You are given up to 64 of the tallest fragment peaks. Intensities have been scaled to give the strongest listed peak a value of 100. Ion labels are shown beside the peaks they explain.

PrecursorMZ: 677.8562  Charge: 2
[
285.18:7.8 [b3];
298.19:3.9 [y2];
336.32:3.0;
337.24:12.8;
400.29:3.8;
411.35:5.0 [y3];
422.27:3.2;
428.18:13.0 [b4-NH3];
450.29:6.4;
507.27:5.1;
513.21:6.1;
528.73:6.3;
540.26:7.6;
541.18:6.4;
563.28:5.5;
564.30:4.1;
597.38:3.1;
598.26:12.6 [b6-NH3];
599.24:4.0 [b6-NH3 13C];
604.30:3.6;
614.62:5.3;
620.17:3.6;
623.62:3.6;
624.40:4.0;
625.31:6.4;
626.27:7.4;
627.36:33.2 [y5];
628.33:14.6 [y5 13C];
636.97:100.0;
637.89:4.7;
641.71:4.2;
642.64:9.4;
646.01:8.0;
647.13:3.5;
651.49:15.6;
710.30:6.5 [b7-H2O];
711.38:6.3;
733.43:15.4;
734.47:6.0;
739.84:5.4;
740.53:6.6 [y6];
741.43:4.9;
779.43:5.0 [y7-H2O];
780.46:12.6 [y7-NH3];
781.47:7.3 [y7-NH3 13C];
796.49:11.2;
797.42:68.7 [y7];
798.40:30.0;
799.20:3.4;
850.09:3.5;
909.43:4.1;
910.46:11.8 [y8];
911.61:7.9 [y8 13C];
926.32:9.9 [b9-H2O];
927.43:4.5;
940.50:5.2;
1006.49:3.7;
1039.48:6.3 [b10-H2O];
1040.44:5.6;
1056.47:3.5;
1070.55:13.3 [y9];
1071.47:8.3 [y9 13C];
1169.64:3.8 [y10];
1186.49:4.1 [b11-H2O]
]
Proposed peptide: QGVC(cam)IGLSEIM(ox)K(+4) 99%
Mass error: +3.3 ppm; Matched intensity: 42%; Bonds covered: 8 of 11; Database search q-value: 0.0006; Species: Homo sapiens; Neutral mass: 1353.698 Da; Residues the ladder does not order: Q1-G2, S8-E9, M11-K12

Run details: Taxon: Homo sapiens. Recorded for this sample: strain: RPE-1; material: cell lysate; extract: GFP nanotrap immunoprecipitation; silac channels: GFP (light), GFP-SNX3 (medium), GFP-SNX12 (heavy). Digestion: trypsin. The fragmentation method was CID, and the measurements were made on LTQ Orbitrap Velos. Fragment m/z values are accurate only to about 0.5.